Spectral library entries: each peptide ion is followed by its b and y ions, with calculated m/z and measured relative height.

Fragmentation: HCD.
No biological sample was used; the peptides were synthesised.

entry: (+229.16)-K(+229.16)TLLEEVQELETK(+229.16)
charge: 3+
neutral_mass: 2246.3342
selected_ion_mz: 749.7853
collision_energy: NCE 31
#m/z	height [%]	ion
764.953	100	b9²⁺
636.402	72	b7²⁺
586.868	70	b6²⁺
700.432	70	b8²⁺
606.366	50	y3
821.495	44	b10²⁺
719.450	40	y4
477.323	34	y2
848.493	33	y5
886.016	26	b11²⁺
976.551	23	y6
376.276	21	y1
522.347	20	b5²⁺
457.826	13	b4²⁺
1075.620	7	y7
401.284	6	b3²⁺
1172.729	6	b6
1271.797	6	b7
294.218	4	b1²⁺
936.540	4	b12²⁺
1204.662	4	y8
$$$$

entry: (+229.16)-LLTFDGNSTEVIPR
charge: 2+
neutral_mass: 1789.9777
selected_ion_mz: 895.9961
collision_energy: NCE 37
#m/z	height [%]	ion
972.511	100	y9
343.254	78	b1
456.338	46	b2
819.481	44	b5
272.172	41	y2
1335.654	35	y12
1448.738	32	y13
557.386	29	b3
484.324	28	y4
1307.668	23	b10
1234.606	22	y11
1087.538	17	y10
990.546	14	b7
175.119	13	y1
704.454	12	b4
1406.736	12	b11
876.503	11	b6
385.256	9	y3
801.446	8	y7
1077.578	6	b8
1519.821	6	b12
613.367	5	y5
714.414	5	y6
1178.625	5	b9
915.489	3	y8
$$$$

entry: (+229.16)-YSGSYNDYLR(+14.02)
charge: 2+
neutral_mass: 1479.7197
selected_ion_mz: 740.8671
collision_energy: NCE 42
#m/z	height [%]	ion
189.135	100	y1
465.282	68	y3
1016.452	57	b7
624.319	37	b4
393.234	26	b1
787.382	17	b5
537.287	13	b3
480.266	12	b2
1088.501	11	y9
901.425	10	b6
302.219	7	y2
1001.469	5	y8
1179.516	5	b8
580.309	4	y4
694.352	3	y5
857.415	3	y6
1292.600	2	b9
$$$$

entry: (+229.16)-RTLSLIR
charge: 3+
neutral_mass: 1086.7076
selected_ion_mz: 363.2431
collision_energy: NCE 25
#m/z	height [%]	ion
488.319	100	y4
400.763	83	b5²⁺
175.119	71	y1
457.305	68	b6²⁺
401.287	42	y3
288.203	36	y2
193.639	22	b1²⁺
601.403	22	y5
344.221	20	b4²⁺
800.519	20	b5
244.163	18	b2²⁺
702.451	16	y6
244.663	9	y4²⁺
201.147	6	y3²⁺
300.705	4	b3²⁺
386.271	4	b1
687.435	3	b4
301.205	2	y5²⁺
$$$$

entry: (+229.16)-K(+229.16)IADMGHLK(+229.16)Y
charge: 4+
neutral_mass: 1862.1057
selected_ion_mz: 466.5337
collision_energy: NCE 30
#m/z	height [%]	ion
537.823	100	b6²⁺
395.245	66	y4²⁺
443.792	65	b4²⁺
539.339	49	y2
404.571	41	b7³⁺
652.423	24	y3
606.352	23	b7²⁺
509.312	15	b5²⁺
489.276	11	y6²⁺
442.265	9	b8³⁺
182.081	3	y1
423.755	3	y5²⁺
294.218	2	b1²⁺
350.760	2	b2²⁺
$$$$

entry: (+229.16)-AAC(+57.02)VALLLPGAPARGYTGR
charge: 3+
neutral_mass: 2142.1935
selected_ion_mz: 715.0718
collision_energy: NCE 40
#m/z	height [%]	ion
702.381	100	b5
815.465	83	b6
631.344	41	b4
532.275	36	b3
551.791	34	y11²⁺
928.549	29	b7
1102.575	29	y11
301.207	19	b1
175.119	18	y1
372.244	13	b2
553.273	13	y5
608.333	10	y12²⁺
922.004	9	y18²⁺
439.236	7	y8²⁺
756.936	7	y15²⁺
886.485	7	y17²⁺
664.875	5	y13²⁺
806.470	5	y16²⁺
877.464	5	y8
1041.633	5	b8
1215.659	5	y12
232.140	3	y2
333.188	3	y3
948.501	3	y9
985.048	3	b18²⁺
1005.522	3	y10
1328.743	3	y13
474.754	2	y9²⁺
496.251	2	y4
503.265	2	y10²⁺
355.191	1	y6²⁺
956.537	1	b17²⁺
1441.827	1	y14
1512.865	1	y15
$$$$

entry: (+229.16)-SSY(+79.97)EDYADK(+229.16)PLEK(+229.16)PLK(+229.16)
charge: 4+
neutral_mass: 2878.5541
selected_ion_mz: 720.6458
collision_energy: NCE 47
#m/z	height [%]	ion
586.413	100	y3
376.276	85	y1
891.333	50	b5
317.202	34	b1
641.929	24	y7²⁺
404.234	23	b2
1240.461	18	b8
547.374	17	y8³⁺
489.360	15	y2
472.339	14	y4²⁺
647.264	9	b3
776.307	9	b4
943.670	8	y4
1054.397	7	b6
536.860	6	y5²⁺
593.402	5	y6²⁺
1282.850	4	y7
$$$$

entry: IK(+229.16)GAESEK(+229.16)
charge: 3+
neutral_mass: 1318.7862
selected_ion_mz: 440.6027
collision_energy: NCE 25
#m/z	height [%]	ion
592.350	100	y3
376.276	59	y1
505.318	37	y2
721.393	37	y4
599.408	31	b4
264.689	30	b3²⁺
471.349	27	b2
528.371	24	b3
603.858	22	y7²⁺
364.729	15	b5²⁺
728.450	12	b5
296.679	10	y3²⁺
300.208	7	b4²⁺
236.178	4	b2²⁺
849.452	4	y6
425.229	3	y6²⁺
253.163	2	y2²⁺
361.200	2	y4²⁺
472.766	1	b7²⁺
$$$$

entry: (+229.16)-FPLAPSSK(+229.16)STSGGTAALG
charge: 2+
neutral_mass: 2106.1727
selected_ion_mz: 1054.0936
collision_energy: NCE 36
#m/z	height [%]	ion
377.239	100	b1
658.413	40	b4
960.036	33	b16²⁺
587.375	30	b3
1449.775	23	y14
924.517	22	b15²⁺
888.998	20	b14²⁺
1016.578	11	b17²⁺
1730.949	11	y17
838.475	8	b13²⁺
474.291	7	b2
737.937	7	b10²⁺
1178.658	5	y11
1520.812	5	y15
725.391	4	y14²⁺
781.453	4	b11²⁺
809.964	4	b12²⁺
865.978	4	y17²⁺
1265.690	4	y12
687.413	3	b9²⁺
$$$$

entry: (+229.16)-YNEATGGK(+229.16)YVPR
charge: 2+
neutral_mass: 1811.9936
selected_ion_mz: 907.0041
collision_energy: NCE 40
#m/z	height [%]	ion
393.234	100	b1
272.172	99	y2
721.888	90	b9²⁺
636.319	79	b3
507.276	77	b2
640.356	60	b8²⁺
175.119	55	y1
771.422	53	b10²⁺
1177.689	52	y9
707.356	47	b4
1005.604	39	y7
1106.652	27	y8
1420.775	25	y11
371.240	22	y3
534.303	21	y4
808.404	17	b5
1638.889	14	b11
589.348	12	y9²⁺
865.425	11	b6
503.306	10	y7²⁺
948.583	10	y6
922.447	9	b7
$$$$